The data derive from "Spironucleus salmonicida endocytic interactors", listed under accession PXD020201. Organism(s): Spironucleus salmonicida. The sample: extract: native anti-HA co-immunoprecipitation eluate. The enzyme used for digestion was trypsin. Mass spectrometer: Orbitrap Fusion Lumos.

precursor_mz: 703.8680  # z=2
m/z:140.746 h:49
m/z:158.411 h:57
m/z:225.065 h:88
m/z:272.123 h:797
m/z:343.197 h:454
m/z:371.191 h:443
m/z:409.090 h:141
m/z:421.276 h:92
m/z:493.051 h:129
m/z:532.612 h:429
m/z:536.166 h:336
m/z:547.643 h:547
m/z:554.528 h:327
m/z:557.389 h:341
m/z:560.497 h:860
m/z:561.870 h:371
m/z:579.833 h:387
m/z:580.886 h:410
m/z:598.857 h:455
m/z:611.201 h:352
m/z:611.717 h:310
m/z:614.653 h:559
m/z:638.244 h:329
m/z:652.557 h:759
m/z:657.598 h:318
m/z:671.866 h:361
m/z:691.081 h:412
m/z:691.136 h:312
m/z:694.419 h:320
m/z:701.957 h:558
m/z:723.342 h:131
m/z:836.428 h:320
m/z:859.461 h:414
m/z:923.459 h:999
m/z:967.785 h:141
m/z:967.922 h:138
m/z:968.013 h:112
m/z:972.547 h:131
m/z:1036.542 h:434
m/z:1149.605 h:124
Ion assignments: y6 723.34; y7 836.43; y8 923.46; y9 1036.54; b3 272.12; b4 371.19; y8-CH4SO 859.46; y9-CH4SO 972.55; a4 343.20; prec-CH4SO^2 671.87
Rank 1: VGDVISIDKM[Oxidation]TGR
Confidence: strong
Formula: C58H103N17O21S; Intensity explained: 31%; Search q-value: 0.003; Source protein: RuvB-like helicase (SS50377_11704, V6M489); Protein positions: 174-186; Species: Spironucleus salmonicida; Precursor neutral mass: 1405.721 Da